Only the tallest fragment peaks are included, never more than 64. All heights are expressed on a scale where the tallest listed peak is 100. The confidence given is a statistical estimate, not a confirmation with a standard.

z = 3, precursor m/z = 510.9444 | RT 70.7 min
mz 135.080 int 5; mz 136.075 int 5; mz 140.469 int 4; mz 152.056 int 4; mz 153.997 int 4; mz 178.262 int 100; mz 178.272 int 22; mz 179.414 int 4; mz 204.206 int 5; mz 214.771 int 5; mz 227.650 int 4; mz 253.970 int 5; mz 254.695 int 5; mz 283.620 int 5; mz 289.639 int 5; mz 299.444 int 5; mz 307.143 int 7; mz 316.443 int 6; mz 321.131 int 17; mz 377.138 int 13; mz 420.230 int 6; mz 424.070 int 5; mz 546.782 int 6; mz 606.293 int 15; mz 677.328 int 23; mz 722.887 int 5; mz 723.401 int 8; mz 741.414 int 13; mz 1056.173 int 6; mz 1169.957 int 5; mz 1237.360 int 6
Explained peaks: {"307.143": "y(2)", "420.230": "y(3)", "606.293": "y(5)", "677.328": "y(6)", "723.401": "b(7)-H2O", "741.414": "b(7)"}
Sequence: EKDILAAIAADLC(cam)K (fairly high)
Modified residues: carbamidomethylation on C13; Calculated mass: 1529.8123 Da; Explained intensity: 22%; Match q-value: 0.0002

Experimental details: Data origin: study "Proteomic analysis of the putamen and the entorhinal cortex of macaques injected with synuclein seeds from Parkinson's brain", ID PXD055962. Experimental condition: organism: Papio (baboon). Digestion was done with trypsin. MS/MS on Orbitrap Fusion Lumos, fragmentation by HCD.